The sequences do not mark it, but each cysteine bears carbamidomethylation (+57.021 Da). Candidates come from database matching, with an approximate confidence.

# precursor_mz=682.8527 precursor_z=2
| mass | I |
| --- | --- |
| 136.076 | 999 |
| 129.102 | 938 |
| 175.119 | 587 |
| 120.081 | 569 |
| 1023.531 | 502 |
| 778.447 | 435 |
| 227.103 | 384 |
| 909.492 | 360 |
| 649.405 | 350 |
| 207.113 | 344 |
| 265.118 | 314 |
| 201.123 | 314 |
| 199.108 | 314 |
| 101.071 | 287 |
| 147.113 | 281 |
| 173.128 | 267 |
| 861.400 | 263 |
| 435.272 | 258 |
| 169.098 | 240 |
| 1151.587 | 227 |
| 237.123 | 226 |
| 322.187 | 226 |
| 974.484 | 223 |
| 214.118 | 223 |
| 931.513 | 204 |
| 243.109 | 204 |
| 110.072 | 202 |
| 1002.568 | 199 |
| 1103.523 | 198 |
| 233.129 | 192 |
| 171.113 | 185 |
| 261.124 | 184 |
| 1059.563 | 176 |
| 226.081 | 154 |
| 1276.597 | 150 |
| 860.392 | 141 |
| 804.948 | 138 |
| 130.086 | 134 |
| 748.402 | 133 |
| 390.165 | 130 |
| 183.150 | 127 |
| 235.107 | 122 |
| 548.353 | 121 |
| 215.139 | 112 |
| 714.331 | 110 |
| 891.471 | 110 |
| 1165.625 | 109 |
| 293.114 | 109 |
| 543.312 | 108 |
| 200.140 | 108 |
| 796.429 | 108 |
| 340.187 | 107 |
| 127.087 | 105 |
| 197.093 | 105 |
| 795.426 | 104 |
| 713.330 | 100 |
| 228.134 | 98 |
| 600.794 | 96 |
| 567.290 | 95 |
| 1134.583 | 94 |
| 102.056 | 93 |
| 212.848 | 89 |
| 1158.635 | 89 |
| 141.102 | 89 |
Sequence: VNQNMETILFR
Est. probability: 99%
PTMs: none | Molecular formula: C59H97N17O18S | Calculated monoisotopic mass: 1363.6918 Da | Precursor error: -0.7 ppm
Fragment ions:
y1	175.119
y2	322.187
y3	435.272
y4	548.353
y5	649.405
y6	778.447
y7	909.492
y8	1023.531
y9	1151.587
b2	214.118
y7-H2O	891.471
y9-H2O(2+)	567.290
b2-NH3	197.093
imm Q	101.071
imm E	102.056
imm F	120.081

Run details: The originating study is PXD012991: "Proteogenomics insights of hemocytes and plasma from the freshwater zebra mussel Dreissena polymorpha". Taxon: Dreissena polymorpha. Digestion enzyme: trypsin. The spectra were recorded on Q Exactive.